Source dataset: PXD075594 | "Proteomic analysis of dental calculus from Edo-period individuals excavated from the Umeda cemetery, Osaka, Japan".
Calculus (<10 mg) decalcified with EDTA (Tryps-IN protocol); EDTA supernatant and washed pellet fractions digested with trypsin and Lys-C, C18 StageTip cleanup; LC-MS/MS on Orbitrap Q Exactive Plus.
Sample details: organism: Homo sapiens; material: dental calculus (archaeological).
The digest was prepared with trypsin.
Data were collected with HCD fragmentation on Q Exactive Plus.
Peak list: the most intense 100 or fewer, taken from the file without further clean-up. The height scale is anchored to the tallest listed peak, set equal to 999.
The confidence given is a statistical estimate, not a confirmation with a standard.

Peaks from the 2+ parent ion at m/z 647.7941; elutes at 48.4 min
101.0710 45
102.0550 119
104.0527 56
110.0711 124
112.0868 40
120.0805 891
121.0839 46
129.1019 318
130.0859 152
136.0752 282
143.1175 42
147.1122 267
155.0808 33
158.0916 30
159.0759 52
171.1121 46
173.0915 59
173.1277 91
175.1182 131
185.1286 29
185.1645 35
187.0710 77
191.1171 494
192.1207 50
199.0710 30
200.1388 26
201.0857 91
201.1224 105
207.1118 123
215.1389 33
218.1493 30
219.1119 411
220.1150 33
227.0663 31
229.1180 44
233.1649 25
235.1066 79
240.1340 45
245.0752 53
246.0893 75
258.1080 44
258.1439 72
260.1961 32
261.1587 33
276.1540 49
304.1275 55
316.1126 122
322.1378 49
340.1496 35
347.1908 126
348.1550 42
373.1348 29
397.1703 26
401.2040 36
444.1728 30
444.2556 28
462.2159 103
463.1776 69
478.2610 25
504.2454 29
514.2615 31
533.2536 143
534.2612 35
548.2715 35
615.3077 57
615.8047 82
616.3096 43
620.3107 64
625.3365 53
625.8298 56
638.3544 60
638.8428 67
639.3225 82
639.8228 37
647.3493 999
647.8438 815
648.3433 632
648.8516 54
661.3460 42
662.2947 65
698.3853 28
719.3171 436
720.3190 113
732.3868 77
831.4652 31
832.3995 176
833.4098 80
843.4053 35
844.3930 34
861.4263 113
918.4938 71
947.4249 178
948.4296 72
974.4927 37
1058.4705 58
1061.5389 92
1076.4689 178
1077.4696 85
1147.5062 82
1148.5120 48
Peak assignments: y1 +K = 147.1122, y2 +E = 276.1540, y3 +A = 347.1908, y4 +D = 462.2159, y5 +A = 533.2536, y6 +E = 662.2947, y7 +G = 719.3171, y8 +L = 832.3995, y9 +D = 947.4249, y10 +E = 1076.4689, y11 +A = 1147.5062, b2 +FA = 219.1119, b3 +E = 348.1550, b4 +D = 463.1776, y1-H2O = 129.1019, y1-NH3 = 130.0859, y2-H2O = 258.1439, a2 = 191.1171, internal LG-CO = 143.1175, internal GE-CO = 159.0759, internal LG = 171.1121, internal AE-CO = 173.0915, internal GE = 187.0710, internal AE = 201.0857, internal DL-CO = 201.1224, internal ED-H2O = 227.0663, internal DL = 229.1180, internal ED = 245.0752, internal GEA = 258.1080, internal AED = 316.1126, internal GEAD = 373.1348, imm(E) = 102.0550, imm(F) = 120.0805, imm(F) isotope = 121.0839, a2 isotope = 192.1207, b2 isotope = 220.1150, y5 isotope = 534.2612, y7 isotope = 720.3190, y8 isotope = 833.4098, y9 isotope = 948.4296, y10 isotope = 1077.4696, y11 isotope = 1148.5120
Possible sequences:
#1 FAEDLGEADAEK (0.99)
Modifications: none
Formula: C55H83N13O23
Mass error: +0.9 ppm
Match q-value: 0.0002
Measured neutral mass: 1293.574 Da